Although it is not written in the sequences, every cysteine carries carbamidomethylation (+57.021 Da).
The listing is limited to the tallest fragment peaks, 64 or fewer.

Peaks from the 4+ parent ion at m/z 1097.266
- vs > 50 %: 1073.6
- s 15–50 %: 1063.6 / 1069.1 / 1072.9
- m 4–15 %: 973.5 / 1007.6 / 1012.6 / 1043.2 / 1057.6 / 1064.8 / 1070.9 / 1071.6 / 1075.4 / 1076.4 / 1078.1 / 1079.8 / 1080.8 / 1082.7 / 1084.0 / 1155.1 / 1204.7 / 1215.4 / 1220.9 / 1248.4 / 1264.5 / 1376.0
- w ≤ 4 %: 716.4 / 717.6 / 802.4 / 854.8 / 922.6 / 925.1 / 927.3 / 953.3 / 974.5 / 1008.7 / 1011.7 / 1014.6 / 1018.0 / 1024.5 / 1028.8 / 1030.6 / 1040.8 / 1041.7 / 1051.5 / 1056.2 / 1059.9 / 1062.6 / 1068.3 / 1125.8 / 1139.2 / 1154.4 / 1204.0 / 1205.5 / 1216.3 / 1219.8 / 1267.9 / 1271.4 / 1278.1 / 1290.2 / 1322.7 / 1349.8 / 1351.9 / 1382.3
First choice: no peptide assigned
Observed mass: 4385.035 Da

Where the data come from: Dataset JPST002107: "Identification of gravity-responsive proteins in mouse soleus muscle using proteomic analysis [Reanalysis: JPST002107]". Species: Mus musculus. Sample conditions: strain: C57BL/6J; material: soleus muscle; treatment: hypergravity. Digestion: trypsin. Acquisition was done on LTQ Orbitrap Elite. The fragment scans are low resolution (about ±0.5 m/z).